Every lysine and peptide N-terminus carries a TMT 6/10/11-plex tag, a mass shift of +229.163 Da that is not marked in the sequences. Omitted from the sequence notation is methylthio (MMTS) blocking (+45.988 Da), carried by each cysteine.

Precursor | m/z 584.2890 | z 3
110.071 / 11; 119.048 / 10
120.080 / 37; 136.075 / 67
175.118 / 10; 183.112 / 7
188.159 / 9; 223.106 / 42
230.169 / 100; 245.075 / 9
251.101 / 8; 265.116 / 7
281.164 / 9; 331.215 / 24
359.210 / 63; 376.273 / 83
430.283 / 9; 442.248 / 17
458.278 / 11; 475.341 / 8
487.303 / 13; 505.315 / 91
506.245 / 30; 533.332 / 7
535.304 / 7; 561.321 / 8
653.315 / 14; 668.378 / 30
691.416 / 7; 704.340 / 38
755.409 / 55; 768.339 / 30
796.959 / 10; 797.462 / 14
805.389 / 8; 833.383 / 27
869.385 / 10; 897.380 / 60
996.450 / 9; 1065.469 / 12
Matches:
  EM(+15.99)FDEVSYEK (confident, 99%)
Modifications: oxidation on M2 | Chemical formula: C72[13C]8H121N13[15N]2O26S | Calculated mass: 1749.8537 Da | Error: -4.9 ppm | Share of listed intensity explained: 85% | Cleavages seen: 9 of 9 | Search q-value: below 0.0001 | Taxon: Rattus norvegicus | Precursor neutral mass: 1749.845 Da | Order not fixed by the main ion series: none
Assignments: 376.273 is y1, 505.315 is y2, 668.378 is y3, 755.409 is y4, 359.210 is b1, 506.245 is b2, 653.315 is b3, 768.339 is b4, 897.380 is b5, 996.450 is b6, 487.303 is y2-H2O, 442.248 is b2-CH4SO, 704.340 is b4-CH4SO, 833.383 is b5-CH4SO, 1065.469 is b7-H2O, 331.215 is a1, 869.385 is a5, 223.106 is int. SY-CO, 245.075 is int. DE, 251.101 is int. SY, 120.080 is immonium F, 136.075 is immonium Y, 230.169 is whole tag

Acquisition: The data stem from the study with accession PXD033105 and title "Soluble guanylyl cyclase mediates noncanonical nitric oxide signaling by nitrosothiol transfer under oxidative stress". Organisms in this study: Mus musculus and Rattus norvegicus. The proteins had been digested by trypsin. The instrument was Q Exactive HF.